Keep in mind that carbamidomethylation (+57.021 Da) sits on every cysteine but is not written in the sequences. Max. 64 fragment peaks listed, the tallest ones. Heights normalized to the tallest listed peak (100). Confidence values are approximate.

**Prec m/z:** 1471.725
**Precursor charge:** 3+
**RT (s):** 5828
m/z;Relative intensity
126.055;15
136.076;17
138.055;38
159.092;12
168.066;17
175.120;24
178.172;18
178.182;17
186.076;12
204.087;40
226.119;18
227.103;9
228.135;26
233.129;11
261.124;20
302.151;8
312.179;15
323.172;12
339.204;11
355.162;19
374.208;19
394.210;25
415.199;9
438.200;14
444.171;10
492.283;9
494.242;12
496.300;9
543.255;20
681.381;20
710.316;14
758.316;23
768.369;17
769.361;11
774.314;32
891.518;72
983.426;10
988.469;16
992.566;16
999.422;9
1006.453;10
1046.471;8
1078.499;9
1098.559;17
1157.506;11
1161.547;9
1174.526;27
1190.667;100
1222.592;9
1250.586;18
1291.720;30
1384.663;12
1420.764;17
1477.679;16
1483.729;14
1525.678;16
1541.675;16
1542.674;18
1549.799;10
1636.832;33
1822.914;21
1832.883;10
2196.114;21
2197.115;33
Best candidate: VQADEQFGIWLDSSSPEQTVPYLWSEETPTTPIGQAIHR
Conf.: 0.90
Modifications: none
Elemental formula: C198H294N50O65
Backbone bonds with an ion: 15 of 38
Species: Mus musculus
Explained peaks: y1 at 175.120, y2 at 312.179, y4 at 496.300, y6 at 681.381, y8 at 891.518, y9 at 992.566, y11 at 1190.667, y12 at 1291.720, y13 at 1420.764, y14 at 1549.799, y15 at 1636.832, y16 at 1822.914, y19 at 2196.114, y19²⁺ at 1098.559, b2 at 228.135, b9 at 988.469, b12-H2O at 1384.663, int(PE) at 227.103, int(PY-CO) at 233.129, int(PY) at 261.124, int(PEQ) at 355.162, int(PYL) at 374.208, int(WLD) at 415.199, int(QADE) at 444.171, immonium Y at 136.076, immonium W at 159.092, y19+i at 2197.115

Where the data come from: Recorded for this sample: organism: Mus musculus; material: brain; treatment: untreated; extract: MAX glycopeptide enrichment. Digest: trypsin. Instrument: Orbitrap Fusion Lumos; fragmentation: HCD.